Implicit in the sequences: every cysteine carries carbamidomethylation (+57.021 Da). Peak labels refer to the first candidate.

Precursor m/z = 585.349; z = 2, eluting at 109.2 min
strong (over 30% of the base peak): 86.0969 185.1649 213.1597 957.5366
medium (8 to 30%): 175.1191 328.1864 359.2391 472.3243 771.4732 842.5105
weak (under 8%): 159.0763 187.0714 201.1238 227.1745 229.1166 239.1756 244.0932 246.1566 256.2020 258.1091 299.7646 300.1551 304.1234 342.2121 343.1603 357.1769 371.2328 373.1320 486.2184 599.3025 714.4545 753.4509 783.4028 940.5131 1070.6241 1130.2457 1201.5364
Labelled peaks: 185.1649 -> a2 | 86.0969 -> immonium L/I | 957.5366 -> y9 | 213.1597 -> b2 | 771.4732 -> y7 | 842.5105 -> y8 | 328.1864 -> b3 | 175.1191 -> y1 | 472.3243 -> y4 | 359.2391 -> y3 | 246.1566 -> y2 | 714.4545 -> y6 | 229.1166 -> internal LD | 300.1551 -> internal LDA | 1070.6241 -> y10 | 187.0714 -> internal DA | 159.0763 -> internal DA-CO | 258.1091 -> internal AGE | 201.1238 -> internal LD-CO | 244.0932 -> internal DAG | 342.2121 -> y3-NH3 | 357.1769 -> internal LDAG | 940.5131 -> y9-NH3 | 227.1745 -> internal LI
Peptide candidates:
1. VLDAGELILAR (0.99)
Modified residues: none
Chemical formula: C52H92N14O16
Intensity explained: 95%
Bonds covered: 9 of 10
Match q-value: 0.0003
Source protein: Small ribosomal subunit protein mS29 (CHLRE_03g176700v5, A0A2K3DXG4)
Protein positions: 361-371
Taxon: Chlamydomonas reinhardtii
Neutral mass: 1168.683 Da

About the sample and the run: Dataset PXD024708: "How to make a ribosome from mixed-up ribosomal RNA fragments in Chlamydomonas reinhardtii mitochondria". The biological material was derived from Chlamydomonas reinhardtii. enzyme=trypsin. The instrument used was Q Exactive.